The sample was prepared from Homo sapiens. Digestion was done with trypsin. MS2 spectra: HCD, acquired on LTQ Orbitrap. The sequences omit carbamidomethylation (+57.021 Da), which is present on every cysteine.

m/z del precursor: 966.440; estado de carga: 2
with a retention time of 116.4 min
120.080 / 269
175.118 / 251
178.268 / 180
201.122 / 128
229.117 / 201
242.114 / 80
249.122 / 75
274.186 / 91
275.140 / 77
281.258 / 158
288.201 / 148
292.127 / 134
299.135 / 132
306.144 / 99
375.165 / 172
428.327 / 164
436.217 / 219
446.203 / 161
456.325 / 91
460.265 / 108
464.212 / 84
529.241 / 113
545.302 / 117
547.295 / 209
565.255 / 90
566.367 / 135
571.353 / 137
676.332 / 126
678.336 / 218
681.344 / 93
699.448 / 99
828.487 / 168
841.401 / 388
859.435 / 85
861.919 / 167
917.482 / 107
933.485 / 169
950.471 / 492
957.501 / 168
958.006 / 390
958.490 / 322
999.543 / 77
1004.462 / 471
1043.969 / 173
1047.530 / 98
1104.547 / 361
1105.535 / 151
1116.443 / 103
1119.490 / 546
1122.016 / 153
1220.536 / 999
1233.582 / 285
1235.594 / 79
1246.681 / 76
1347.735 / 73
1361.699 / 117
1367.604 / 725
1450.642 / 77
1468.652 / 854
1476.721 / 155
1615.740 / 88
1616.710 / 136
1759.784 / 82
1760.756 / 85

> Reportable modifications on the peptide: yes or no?
The answer is no.

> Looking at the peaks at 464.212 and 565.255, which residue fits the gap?
Between the peaks lies a gap of 101.043, matching threonine (T), for which the residue mass is 101.048.

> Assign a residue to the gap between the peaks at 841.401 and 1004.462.
The peaks are 163.061 apart, matching tyrosine (Y) with residue mass 163.063.

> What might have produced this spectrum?
ATSGFTFTDYYMSWVR [99%]

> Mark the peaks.
* 175.12 = y1
* 274.19 = y2
* 460.27 = y3
* 547.30 = y4
* 678.34 = y5
* 841.40 = y6
* 1004.46 = y7
* 1119.49 = y8
* 1220.54 = y9
* 1367.60 = y10
* 1468.65 = y11
* 1759.78 = y14
* 464.21 = b5
* 565.26 = b6
* 1450.64 = y11-H2O
* 242.11 = b3-H2O
* 299.14 = b4-H2O
* 446.20 = b5-H2O
* 436.22 = a5
* 249.12 = int(FT)
* 292.13 = int(SGF)
* 306.14 = int(GFT)
* 120.08 = immonium F

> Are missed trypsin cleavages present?
None present.